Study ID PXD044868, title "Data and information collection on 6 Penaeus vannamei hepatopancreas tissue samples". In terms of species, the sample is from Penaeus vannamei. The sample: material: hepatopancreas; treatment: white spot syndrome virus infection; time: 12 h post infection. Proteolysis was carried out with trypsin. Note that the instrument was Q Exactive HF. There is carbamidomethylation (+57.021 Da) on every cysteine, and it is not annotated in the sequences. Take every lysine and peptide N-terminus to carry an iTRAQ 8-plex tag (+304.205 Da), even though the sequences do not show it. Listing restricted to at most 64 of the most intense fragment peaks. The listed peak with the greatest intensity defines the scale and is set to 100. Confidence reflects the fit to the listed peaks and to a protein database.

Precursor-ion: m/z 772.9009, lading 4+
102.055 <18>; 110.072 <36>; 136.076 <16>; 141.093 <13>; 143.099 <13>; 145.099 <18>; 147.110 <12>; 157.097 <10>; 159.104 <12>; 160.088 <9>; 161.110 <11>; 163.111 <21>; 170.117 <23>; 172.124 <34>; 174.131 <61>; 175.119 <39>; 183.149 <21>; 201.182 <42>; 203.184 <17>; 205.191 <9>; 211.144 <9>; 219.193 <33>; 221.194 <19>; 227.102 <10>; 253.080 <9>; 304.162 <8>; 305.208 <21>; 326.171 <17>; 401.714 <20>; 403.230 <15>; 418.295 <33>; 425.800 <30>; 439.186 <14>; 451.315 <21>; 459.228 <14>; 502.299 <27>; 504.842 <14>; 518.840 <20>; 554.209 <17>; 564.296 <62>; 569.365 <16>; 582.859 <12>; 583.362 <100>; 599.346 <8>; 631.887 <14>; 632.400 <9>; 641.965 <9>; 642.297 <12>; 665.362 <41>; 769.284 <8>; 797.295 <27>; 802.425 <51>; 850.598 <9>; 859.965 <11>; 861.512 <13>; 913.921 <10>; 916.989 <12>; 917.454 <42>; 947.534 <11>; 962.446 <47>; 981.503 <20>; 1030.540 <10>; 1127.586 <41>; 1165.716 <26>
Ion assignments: b4^2 = 583.362; y9^2 = 564.296; y6 = 802.425; y17^2 = 962.446; y7 = 917.454; y5 = 665.362; y9 = 1127.586; y1 = 175.119; H immonium = 110.072; b1 = 418.295; b2^2 = 425.800; y4 = 502.299; b4 = 1165.716; int. PI-CO = 183.149; y6^2 = 401.714; b12^2 = 981.503; b3^2 = 518.840; E immonium = 102.055; int. PID = 326.171; int. PPEDD = 554.209; Y immonium = 136.076; y3 = 403.230; y7^2 = 459.228; b5^2 = 631.887; int. PPED = 439.186; y17^3+i = 642.297; b11^2 = 916.989; b9^2 = 859.965; int. EP = 227.102; y16^2 = 913.921; y8 = 1030.540; int. PI = 211.144; y17^3 = 641.965; b2 = 850.598; y2 = 304.162
Best hit: LKWEPPEDDGGEPIDHYVVER
Confidence in the match: secure, 99%
Modified residues: only the fixed ones; Molecular formula: C125[13C]14H210N34[15N]2O43; Monoisotopic mass: 3087.5763 Da; Bond coverage: 16 of 20; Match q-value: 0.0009; Species: Penaeus vannamei; Measured neutral mass: 3087.574 Da; Order not fixed by the main ion series: P6-D9